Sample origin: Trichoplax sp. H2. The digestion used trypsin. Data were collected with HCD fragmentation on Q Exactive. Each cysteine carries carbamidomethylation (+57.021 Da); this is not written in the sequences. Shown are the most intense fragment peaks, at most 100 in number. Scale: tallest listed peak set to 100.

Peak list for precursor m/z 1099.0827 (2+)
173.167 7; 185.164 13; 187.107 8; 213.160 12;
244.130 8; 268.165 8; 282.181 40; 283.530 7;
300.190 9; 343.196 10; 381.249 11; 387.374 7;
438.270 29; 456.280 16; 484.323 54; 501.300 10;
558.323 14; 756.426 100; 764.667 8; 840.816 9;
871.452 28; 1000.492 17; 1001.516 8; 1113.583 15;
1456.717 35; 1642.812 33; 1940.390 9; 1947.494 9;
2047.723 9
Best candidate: IVSVGVSVDDLLEDPTGPSGLK
Confidence: confident, 99%
PTMs: none | Mass error: -0.8 ppm | Explained intensity: 75%
Marked peaks:
mz,ion
501.300,y5
558.323,y6
756.426,y8
871.452,y9
1000.492,y10
1113.583,y11
1456.717,y14
1642.812,y16
213.160,b2
300.190,b3
456.280,b5
282.181,b3-H2O
381.249,b4-H2O
438.270,b5-H2O
185.164,a2
187.107,internal VS
244.130,internal SVG
343.196,internal VSVG